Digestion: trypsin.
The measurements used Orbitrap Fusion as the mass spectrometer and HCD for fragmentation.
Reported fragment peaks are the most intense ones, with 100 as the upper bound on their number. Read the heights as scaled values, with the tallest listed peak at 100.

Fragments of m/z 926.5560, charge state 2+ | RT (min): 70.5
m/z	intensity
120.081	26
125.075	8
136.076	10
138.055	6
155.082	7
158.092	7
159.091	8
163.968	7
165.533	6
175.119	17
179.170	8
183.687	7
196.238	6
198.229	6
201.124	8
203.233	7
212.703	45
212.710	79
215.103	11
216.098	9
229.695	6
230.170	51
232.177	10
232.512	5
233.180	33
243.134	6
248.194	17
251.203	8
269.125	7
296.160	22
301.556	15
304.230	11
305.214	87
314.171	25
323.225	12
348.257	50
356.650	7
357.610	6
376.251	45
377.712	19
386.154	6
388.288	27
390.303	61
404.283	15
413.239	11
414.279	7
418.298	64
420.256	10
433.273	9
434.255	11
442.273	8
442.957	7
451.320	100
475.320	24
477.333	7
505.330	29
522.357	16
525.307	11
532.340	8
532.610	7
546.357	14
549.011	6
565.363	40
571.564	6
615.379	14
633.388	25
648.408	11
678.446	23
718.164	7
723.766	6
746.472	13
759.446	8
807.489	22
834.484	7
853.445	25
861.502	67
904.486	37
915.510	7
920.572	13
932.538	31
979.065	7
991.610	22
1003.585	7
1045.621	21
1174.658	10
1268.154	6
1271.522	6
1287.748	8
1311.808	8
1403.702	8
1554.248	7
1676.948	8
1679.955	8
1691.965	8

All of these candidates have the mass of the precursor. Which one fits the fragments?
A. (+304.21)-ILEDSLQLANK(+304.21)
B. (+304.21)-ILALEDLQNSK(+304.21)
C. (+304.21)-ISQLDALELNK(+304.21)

(+304.21)-ISQLDALELNK(+304.21), candidate C. For the b and y ions, the match counts are 4 for A, 2 for B and 15 for C.

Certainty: 0.99
Peak assignments: y1 (451.320), y2 (565.363), y3 (678.446), y4 (807.489), y5 (920.572), y6 (991.610), b1 (418.298), b2 (505.330), b3 (633.388), b4 (746.472), b5 (861.502), b6 (932.538), b7 (1045.621), b8 (1174.658), b9 (1287.748), b3-H2O (615.379), b6-NH3 (915.510), a1 (390.303), a2 (477.333), int. ALE-H2O (296.160), int. ALE (314.171), int. LDAL (413.239), cleaved tag (305.214)